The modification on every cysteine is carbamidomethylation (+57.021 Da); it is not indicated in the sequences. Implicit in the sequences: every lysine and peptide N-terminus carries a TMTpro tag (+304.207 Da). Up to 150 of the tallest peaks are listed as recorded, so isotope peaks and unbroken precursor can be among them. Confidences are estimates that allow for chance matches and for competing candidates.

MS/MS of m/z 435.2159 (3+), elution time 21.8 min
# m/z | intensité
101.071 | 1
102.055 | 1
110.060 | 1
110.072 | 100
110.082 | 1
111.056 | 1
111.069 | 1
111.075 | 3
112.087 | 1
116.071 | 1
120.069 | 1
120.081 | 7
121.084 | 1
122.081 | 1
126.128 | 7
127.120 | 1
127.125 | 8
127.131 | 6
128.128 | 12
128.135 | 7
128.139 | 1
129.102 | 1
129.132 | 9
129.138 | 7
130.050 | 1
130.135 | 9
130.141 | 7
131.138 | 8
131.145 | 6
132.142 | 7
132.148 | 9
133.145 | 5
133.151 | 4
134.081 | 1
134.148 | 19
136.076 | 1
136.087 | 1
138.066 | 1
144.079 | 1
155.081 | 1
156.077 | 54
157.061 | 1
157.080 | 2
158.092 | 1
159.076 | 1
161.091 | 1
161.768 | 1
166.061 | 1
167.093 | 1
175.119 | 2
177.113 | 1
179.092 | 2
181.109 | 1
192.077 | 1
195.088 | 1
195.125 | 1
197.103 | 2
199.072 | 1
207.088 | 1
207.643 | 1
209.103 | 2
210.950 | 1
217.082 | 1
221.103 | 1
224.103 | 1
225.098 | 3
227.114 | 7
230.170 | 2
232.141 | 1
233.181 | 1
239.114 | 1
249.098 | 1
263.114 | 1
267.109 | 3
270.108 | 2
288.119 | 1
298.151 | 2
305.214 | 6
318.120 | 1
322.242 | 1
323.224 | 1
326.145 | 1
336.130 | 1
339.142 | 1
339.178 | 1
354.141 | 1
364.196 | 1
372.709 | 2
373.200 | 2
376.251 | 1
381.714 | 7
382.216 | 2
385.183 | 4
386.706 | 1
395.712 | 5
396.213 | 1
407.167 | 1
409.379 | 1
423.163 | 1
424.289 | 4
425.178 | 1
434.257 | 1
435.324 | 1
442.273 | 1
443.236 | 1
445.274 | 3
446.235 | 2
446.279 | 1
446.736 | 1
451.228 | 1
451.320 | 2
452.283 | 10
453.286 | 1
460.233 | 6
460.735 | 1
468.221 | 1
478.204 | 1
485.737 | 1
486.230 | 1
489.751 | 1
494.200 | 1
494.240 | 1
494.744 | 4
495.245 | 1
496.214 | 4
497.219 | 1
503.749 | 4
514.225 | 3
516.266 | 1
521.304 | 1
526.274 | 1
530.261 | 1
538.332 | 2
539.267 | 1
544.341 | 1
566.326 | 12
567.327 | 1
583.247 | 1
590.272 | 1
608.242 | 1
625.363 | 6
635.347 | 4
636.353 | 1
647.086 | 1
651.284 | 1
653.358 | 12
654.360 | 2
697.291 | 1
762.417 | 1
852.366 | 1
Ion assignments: 156.077: y1 +H, 227.114: y2 +A, 298.151: y3 +A, 385.183: y4 +S, 514.225: y5 +E, 651.284: y6 +H, 326.145: y6++, 852.366: y8 +NS, 452.283: b1 +F, 566.326: b2 +N, 653.358: b3 +S, 395.712: b4++ +H, 460.233: b5++ +E, 503.749: b6++ +S, 539.267: b7++ +A, 138.066: y1-H2O, 209.103: y2-H2O, 496.214: y5-H2O, 635.347: b3-H2O, 386.706: b4-H2O++, 451.228: b5-H2O++, 494.744: b6-H2O++, 530.261: b7-H2O++, 424.289: a1, 538.332: a2, 625.363: a3, 159.076: int SA, 197.103: int SH-CO, 199.072: int ES-H2O, 207.088: int SH-H2O, 217.082: int ES, 225.098: int SH, 239.114: int HE-CO, 249.098: int HE-H2O, 267.109: int HE, 270.108: int ESA-H2O, 288.119: int ESA, 336.130: int SHE-H2O, 339.142: int NSH, 354.141: int SHE, 425.178: int HESA, 102.055: immonium E, 110.072: immonium H, 120.081: immonium F, 305.214: whole tag, 126.128: tag reporter, 127.120: tag reporter, 127.125: tag reporter, 127.131: tag reporter, 128.128: tag reporter, 128.135: tag reporter, 128.139: tag reporter, 129.132: tag reporter, 129.138: tag reporter, 130.135: tag reporter, 130.141: tag reporter, 131.138: tag reporter, 131.145: tag reporter, 132.142: tag reporter, 132.148: tag reporter, 133.145: tag reporter, 133.151: tag reporter, 134.148: tag reporter, 121.084: immonium F isotope, 157.080: y1 isotope, 396.213: b4++ isotope, 453.286: b1 isotope, 460.735: b5++ isotope, 495.245: b6-H2O++ isotope, 497.219: y5-H2O isotope, 567.327: b2 isotope, 636.353: b3-H2O isotope, 654.360: b3 isotope
Candidate: FNSHESAAH
Reliability: 99%
Modifications: only the fixed ones
Share of listed intensity explained: 84%
Protein match: Cytotoxic granule associated RNA binding protein TIA1 (TIA1, P31483)
Species: Homo sapiens
Observed mass: 1302.626 Da

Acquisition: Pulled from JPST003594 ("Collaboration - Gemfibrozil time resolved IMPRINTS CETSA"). Sample origin: Homo sapiens. Experimental condition: strain: PC3; fraction: 5. The digesting enzyme was trypsin. Mass spectrometer: Q Exactive. Fragmentation method: HCD.